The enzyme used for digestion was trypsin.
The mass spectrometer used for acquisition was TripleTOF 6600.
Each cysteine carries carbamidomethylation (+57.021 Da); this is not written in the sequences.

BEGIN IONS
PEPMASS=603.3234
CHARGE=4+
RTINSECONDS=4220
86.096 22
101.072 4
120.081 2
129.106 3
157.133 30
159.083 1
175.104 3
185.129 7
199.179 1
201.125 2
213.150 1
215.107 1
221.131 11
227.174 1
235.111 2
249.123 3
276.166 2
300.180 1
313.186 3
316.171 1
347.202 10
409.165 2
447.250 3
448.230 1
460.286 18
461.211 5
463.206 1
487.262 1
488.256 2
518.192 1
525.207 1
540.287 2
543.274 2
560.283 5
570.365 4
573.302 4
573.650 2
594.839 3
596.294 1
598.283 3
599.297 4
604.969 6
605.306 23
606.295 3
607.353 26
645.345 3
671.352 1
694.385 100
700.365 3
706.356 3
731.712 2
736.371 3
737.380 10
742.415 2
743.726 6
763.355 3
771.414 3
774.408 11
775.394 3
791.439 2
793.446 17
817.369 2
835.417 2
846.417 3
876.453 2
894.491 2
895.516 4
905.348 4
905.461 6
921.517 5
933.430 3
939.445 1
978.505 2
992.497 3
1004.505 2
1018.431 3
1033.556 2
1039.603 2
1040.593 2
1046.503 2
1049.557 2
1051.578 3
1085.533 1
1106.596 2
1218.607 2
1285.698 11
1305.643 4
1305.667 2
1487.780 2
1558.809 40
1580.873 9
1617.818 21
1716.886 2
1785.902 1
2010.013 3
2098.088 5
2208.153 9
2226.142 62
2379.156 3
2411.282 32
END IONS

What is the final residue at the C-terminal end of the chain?
R = arginine.

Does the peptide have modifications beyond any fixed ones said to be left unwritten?
Nope.

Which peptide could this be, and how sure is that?
AIQSDGFKSLKEGQQVSFIATR (99%)

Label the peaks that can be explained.
86.10 = L/I immonium, 101.07 = Q immonium, 120.08 = F immonium, 157.13 = a2, 185.13 = b2, 201.13 = SL internal, 276.17 = y2, 313.19 = b3, 347.20 = y3, 460.29 = y4, 607.35 = y5, 694.39 = y6, 736.37 = b14-H2O^2, 921.52 = y8, 1106.60 = y10, 1218.61 = y11-NH3, 1617.82 = b15, 1716.89 = b16, 1785.90 = b17-H2O, 2098.09 = y19, 2226.14 = y20

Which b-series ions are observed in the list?
b2, b3, b15 and b16.

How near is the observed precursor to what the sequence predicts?
-0.3 ppm, based on a calculated m/z of 603.3236.

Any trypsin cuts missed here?
2, located after K8 and K11.